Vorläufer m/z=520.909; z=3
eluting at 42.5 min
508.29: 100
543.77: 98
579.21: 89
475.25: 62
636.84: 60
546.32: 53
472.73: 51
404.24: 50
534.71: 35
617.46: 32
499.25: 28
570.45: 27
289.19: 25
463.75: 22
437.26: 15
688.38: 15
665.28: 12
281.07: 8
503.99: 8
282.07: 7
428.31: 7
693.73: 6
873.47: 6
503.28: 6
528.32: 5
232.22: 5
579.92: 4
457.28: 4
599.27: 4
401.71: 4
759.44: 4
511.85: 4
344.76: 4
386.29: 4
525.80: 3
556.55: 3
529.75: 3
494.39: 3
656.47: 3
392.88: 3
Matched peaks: 232.22 = y2 +GR | 289.19 = y3 +G | 404.24 = y4 +D | 475.25 = y5 +A | 546.32 = y6 +A | 617.46 = y7 +A | 688.38 = y8 +A | 344.76 = y8^2+ | 759.44 = y9 +A | 401.71 = b10^2+ | 873.47 = b11 +A | 437.26 = b11^2+ | 472.73 = b12^2+ +A | 508.29 = b13^2+ +A | 543.77 = b14^2+ +A | 579.21 = b15^2+ +A | 636.84 = b16^2+ +D | 386.29 = y4-H2O | 457.28 = y5-H2O | 528.32 = y6-H2O | 599.27 = y7-H2O | 428.31 = b11-H2O^2+ | 463.75 = b12-H2O^2+ | 499.25 = b13-H2O^2+ | 570.45 = b15-H2O^2+ | 665.28 = b17^2+ or y17-H2O^2+
Proposed sequence: GRGSGGDSGAAAAAADGGR
Assignment confidence: 99%
Elemental formula: C58H97N25O26
Calculated monoisotopic mass: 1559.7037 Da
Bond coverage: 8 of 18
Measured neutral mass: 1559.705 Da

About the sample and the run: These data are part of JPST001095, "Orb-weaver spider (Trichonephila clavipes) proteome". Source species: Trichonephila clavipes. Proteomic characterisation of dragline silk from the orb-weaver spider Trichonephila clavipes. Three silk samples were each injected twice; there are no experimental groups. Conditions of this sample: material: dragline silk. Proteins were proteolysed with trypsin. Measured on LTQ Orbitrap. Fragments were measured at unit resolution, so match them within 0.5 m/z.